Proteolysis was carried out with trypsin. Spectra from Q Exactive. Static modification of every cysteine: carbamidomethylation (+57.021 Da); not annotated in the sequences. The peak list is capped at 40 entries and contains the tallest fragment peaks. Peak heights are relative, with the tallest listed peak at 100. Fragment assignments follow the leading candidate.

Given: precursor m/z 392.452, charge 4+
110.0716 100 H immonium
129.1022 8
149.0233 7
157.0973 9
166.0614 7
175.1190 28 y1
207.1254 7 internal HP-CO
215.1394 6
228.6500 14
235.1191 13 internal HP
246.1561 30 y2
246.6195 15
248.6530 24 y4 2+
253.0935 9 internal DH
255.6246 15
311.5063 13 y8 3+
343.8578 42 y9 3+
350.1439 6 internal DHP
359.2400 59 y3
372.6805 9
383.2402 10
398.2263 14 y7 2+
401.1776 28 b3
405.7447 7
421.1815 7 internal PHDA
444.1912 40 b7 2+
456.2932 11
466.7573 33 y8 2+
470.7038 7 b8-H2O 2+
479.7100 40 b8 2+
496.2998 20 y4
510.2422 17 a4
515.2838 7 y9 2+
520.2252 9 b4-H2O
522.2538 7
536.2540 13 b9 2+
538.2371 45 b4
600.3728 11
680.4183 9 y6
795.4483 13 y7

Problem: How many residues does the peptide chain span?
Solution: It has 13 residues.

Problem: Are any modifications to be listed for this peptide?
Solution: No modifications to list.

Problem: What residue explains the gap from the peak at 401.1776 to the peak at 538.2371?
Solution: The two peaks differ by 137.0595; this matches histidine (H), residue mass 137.0589.

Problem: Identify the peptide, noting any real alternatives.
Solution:
* ERDHPHDALHLAR | 99%

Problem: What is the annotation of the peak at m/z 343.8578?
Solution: The peak at m/z 343.8578 comes from y9 3+, that is, the last 9 residues (PHDALHLAR), charge 3+.

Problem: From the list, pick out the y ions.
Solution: y1, y2, y3, y4, y6, y7, y8 and y9.

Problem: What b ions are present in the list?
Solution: b3, b4, b7, b8 and b9.

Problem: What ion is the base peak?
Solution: The ion H immonium gives the peak at m/z 110.0716; it corresponds to the immonium ion of histidine.